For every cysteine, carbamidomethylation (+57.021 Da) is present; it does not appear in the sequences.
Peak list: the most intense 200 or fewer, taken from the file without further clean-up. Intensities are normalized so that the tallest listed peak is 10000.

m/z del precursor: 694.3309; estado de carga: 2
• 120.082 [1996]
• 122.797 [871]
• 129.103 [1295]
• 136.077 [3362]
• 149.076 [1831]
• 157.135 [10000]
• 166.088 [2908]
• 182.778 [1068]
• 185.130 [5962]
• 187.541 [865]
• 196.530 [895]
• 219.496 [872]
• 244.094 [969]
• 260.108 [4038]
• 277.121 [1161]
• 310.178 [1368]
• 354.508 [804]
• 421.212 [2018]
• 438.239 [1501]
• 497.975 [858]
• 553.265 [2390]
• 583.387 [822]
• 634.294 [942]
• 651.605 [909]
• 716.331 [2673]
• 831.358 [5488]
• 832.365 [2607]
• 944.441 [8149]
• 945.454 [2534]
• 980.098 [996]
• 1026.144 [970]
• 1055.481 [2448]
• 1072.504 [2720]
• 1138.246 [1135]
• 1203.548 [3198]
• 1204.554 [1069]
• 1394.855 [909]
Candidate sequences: {"AIMQLDYDQYK": "very high, 99%"}
Molecular formula: C62H94N14O20S
Calculated monoisotopic mass: 1386.6490 Da
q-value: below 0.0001
Protein: Glycerol-3-phosphate dehydrogenase (LOC113493170, A0A7E5VEY1)
Position in protein: 139-149
Species: Trichoplusia ni
Neutral mass: 1386.647 Da
Order taken from the database: A1-I2, Y10-K11
Peak assignments: 129.10 y1-H2O; 136.08 immonium Y; 157.14 a2; 185.13 b2; 244.09 int DQ; 260.11 int MQ; 310.18 y2; 421.21 y3-NH3; 438.24 y3; 553.27 y4; 716.33 y5; 831.36 y6; 832.37 y6 isotope; 944.44 y7; 1055.48 y8-NH3; 1072.50 y8; 1203.55 y9; 1204.55 y9 isotope

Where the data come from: Sample origin: Trichoplusia ni. Cleavage enzyme: trypsin. MS2 spectra: HCD, acquired on Orbitrap Exploris 480.